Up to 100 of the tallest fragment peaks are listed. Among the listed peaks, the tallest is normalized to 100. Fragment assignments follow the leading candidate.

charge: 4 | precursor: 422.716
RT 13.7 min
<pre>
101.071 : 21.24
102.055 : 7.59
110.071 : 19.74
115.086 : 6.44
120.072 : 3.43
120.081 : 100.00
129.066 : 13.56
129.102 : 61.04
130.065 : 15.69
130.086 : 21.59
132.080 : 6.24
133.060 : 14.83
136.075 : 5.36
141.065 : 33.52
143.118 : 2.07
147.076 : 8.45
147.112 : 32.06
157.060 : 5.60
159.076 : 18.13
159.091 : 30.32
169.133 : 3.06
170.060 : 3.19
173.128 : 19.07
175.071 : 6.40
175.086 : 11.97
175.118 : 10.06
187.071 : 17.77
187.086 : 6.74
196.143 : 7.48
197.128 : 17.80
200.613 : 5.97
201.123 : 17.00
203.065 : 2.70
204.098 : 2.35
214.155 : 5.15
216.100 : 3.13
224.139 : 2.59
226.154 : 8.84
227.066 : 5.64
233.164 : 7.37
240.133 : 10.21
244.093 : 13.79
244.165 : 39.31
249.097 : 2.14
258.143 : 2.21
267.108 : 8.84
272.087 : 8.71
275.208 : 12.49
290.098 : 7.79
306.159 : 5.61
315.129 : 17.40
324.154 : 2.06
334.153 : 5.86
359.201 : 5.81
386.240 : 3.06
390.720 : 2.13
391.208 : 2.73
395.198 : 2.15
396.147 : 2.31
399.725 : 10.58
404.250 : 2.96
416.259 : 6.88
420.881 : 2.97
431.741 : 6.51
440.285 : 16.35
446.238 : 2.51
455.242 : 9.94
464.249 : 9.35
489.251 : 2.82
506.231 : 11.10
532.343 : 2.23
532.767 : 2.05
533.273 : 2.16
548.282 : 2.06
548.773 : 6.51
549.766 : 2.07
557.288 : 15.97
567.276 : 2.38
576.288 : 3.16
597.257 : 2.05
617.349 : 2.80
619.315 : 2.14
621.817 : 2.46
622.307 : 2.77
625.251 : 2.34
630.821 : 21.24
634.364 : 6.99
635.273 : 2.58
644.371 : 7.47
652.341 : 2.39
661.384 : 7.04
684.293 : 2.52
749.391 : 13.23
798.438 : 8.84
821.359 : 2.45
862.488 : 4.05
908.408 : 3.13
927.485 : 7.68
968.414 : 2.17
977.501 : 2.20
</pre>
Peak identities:
| m/z | ion |
|---|---|
| 147.112 | y1 +K |
| 275.208 | y2 +K |
| 404.250 | y3 +E |
| 532.343 | y4 +K |
| 661.384 | y5 +E |
| 798.438 | y6 +H |
| 399.725 | y6++ |
| 927.485 | y7 +E |
| 464.249 | y7++ |
| 557.288 | y8++ +W |
| 630.821 | y9++ +F |
| 420.881 | y9+++ |
| 187.071 | b2 +AD |
| 315.129 | b3 +Q |
| 129.102 | y1-H2O |
| 130.086 | y1-NH3 |
| 386.240 | y3-H2O |
| 390.720 | y6-H2O++ |
| 391.208 | y6-NH3++ |
| 455.242 | y7-H2O++ |
| 548.282 | y8-H2O++ |
| 548.773 | y8-NH3++ |
| 621.817 | y9-H2O++ |
| 622.307 | y9-NH3++ |
| 159.076 | a2 |
| 240.133 | EK-H2O internal |
| 244.093 | DQ internal |
| 249.097 | EH-H2O internal |
| 258.143 | EK internal |
| 267.108 | EH internal |
| 306.159 | FW-CO internal |
| 334.153 | FW internal |
| 101.071 | imm Q |
| 102.055 | imm E |
| 110.071 | imm H |
| 120.081 | imm F |
| 159.091 | imm W |
Peptide call: ADQIFWEHEKEKK [firm]
Backbone bonds with an ion: 11 of 12
Protein match: Cilia- and flagella- associated protein 210 (CFAP210, Q0VFZ6)
Position in protein: 409-421
Precursor neutral mass: 1686.835 Da
Residues the ladder does not order: A1-D2

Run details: The sample material stems from Homo sapiens. Sample details: material: ejaculated spermatozoa. Digested with trypsin. Precursors were fragmented using HCD.